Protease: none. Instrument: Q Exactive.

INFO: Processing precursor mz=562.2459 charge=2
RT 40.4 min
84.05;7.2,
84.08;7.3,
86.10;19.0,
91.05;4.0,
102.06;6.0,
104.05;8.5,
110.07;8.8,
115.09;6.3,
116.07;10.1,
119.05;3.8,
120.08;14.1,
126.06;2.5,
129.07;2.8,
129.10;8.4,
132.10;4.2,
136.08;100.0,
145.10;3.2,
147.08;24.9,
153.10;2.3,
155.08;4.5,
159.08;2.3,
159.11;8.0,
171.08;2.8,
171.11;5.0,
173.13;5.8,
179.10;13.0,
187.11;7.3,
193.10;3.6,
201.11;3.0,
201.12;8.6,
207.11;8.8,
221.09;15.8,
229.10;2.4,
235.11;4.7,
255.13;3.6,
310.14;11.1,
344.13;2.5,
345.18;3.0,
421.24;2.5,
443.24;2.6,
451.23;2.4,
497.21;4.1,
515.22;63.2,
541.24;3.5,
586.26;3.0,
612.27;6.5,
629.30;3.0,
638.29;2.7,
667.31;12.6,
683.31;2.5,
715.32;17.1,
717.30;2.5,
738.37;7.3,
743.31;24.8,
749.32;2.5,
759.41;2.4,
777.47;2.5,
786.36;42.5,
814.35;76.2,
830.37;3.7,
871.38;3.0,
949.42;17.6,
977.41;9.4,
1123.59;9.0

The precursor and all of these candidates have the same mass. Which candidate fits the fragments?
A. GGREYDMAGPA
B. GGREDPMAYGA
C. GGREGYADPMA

B, i.e. GGREDPMAYGA. Tally of matched b and y ions: 1 for A, 7 for B and 1 for C.

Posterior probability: 0.99
Peak annotations:
- 84.05: immonium E-18
- 102.06: immonium E
- 104.05: immonium M
- 129.07: y2-18
- 136.08: immonium Y
- 147.08: y2
- 193.10: int YG-28
- 201.11: int PM-28
- 207.11: int AY-28
- 221.09: int YG
- 229.10: int PM
- 235.11: int AY
- 310.14: y3
- 344.13: int DPM
- 497.21: b5-18
- 515.22: b5
- 612.27: b6
- 715.32: a7
- 743.31: b7
- 786.36: a8
- 814.35: b8
- 949.42: a9
- 977.41: b9